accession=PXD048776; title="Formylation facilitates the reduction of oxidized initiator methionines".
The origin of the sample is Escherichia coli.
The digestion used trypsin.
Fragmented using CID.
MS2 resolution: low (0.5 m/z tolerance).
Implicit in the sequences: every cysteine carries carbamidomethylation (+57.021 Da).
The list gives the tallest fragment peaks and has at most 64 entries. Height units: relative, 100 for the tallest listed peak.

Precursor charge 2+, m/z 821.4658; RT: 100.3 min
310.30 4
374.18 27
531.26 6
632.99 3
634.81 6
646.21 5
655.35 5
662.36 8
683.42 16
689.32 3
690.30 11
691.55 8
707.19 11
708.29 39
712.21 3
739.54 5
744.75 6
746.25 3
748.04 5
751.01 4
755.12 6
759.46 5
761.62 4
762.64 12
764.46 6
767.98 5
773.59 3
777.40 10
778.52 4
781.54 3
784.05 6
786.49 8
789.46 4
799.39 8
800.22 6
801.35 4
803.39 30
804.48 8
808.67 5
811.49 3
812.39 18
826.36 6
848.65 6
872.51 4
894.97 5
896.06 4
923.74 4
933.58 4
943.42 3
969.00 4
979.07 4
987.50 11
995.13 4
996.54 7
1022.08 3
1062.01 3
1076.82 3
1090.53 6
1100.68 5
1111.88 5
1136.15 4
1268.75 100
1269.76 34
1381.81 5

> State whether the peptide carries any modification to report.
Yes, modified as follows: oxidation on M1.

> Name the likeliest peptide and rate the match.
M(ox)IIPALDLIDGTVVR (99%)

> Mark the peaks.
374.18 b_3, 531.26 y_5, 634.81 y_12^2+, 646.21 y_6, 655.35 b_6, 748.04 y_14^2+, 759.46 y_7, 812.39 precursor-H2O^2+, 872.51 y_8, 987.50 y_9, 996.54 b_9, 1100.68 y_10, 1268.75 y_12, 1269.76 y_12 iso1, 1381.81 y_13

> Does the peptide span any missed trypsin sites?
Zero missed sites.

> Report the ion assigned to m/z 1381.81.
m/z 1381.81 is labelled y_13, which refers to the last 13 residues (IPALDLIDGTVVR), charge 1+.